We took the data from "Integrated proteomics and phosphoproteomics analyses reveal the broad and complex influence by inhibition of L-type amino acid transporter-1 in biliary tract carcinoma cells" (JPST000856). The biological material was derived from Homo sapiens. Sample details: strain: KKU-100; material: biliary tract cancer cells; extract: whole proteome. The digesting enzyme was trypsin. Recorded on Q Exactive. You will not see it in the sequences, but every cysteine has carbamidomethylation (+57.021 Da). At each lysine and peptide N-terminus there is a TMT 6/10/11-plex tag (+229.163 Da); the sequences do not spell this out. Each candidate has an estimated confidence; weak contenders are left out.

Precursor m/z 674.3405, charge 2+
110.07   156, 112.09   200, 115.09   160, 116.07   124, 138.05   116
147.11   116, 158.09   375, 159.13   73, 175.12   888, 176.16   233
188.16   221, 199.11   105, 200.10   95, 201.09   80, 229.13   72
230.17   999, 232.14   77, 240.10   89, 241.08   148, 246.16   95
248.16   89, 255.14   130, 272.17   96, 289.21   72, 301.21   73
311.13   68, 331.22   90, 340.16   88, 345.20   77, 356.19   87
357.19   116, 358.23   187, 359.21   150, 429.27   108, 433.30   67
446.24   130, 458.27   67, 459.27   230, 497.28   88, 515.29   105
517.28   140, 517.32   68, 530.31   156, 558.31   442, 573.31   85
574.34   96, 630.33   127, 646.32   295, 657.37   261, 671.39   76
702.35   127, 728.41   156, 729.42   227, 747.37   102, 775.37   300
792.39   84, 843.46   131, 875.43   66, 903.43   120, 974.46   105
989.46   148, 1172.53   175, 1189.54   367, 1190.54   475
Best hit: Q[Deamidated]SAEEQAQAR - 99%
PTMs: deamidation on Q1
Elemental formula: C51[13C]4H91N16[15N]O22
Monoisotopic mass: 1346.6629 Da
Share of listed intensity explained: 41%
Bonds covered: 9 of 9
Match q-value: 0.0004
Source protein: Plectin (PLEC, Q15149)
Species: Homo sapiens
Stretches of unproven order: none
Peaks accounted for: 230.17 cleaved tag, 175.12 y1, 158.09 y1-NH3, 775.37 b5, 646.32 b4, 112.09 Imm-R-NH3, 359.21 b1, 989.46 y9, 517.28 b3, 446.24 b2, 702.35 y6, 903.43 b6, 974.46 b7, 747.37 a5, 246.16 y2, 331.22 a1, 573.31 y5, 229.13 y2-NH3, 875.43 a6